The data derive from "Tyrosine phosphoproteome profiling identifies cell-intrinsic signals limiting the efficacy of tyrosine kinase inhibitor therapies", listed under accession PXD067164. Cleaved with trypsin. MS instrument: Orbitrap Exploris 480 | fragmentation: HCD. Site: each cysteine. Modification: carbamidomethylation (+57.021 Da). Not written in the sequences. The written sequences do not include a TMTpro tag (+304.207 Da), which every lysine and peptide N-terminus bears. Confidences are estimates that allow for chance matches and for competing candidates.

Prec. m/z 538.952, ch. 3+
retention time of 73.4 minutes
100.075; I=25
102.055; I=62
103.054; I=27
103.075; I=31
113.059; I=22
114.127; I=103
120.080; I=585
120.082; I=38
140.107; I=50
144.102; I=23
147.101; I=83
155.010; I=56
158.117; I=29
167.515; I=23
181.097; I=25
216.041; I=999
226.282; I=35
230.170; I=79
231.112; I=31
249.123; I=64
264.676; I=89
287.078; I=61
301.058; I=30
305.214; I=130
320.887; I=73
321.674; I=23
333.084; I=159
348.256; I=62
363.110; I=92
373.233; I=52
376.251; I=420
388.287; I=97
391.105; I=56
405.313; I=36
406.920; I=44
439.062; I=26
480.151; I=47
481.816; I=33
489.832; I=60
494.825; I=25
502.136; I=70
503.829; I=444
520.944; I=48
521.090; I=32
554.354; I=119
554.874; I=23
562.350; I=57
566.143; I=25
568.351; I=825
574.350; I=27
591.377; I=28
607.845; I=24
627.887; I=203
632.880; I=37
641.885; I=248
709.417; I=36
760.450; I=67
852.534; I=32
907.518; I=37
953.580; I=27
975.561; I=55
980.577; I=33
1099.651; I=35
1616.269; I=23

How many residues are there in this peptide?
It has 8 residues.

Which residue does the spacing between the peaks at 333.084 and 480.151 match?
Difference 147.067, in line with phenylalanine (F) (residue mass 147.068).

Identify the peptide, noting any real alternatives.
APTKEFY(+79.97)A
Assignment confidence: 99%
Alternative assignments: none found

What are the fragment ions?
| m/z | ion |
|---|---|
| 102.06 | imm. E |
| 120.08 | imm. F |
| 216.04 | imm. Y(ph) |
| 305.21 | cleaved tag |
| 333.08 | y(2) |
| 348.26 | a(1) |
| 363.11 | int(FY(+79.97)-CO) |
| 376.25 | b(1) |
| 391.11 | int(FY(+79.97)) |
| 480.15 | y(3) |
| 494.83 | b(4)-H2O++ |
| 503.83 | b(4)++ |
| 562.35 | int(KE) |
| 568.35 | b(5)++ |
| 574.35 | b(3) |
| 632.88 | b(6)-H2O++ |
| 641.89 | b(6)++ |
| 709.42 | int(KEF) |
| 760.45 | int(PTKE) |
| 907.52 | int(PTKEF) |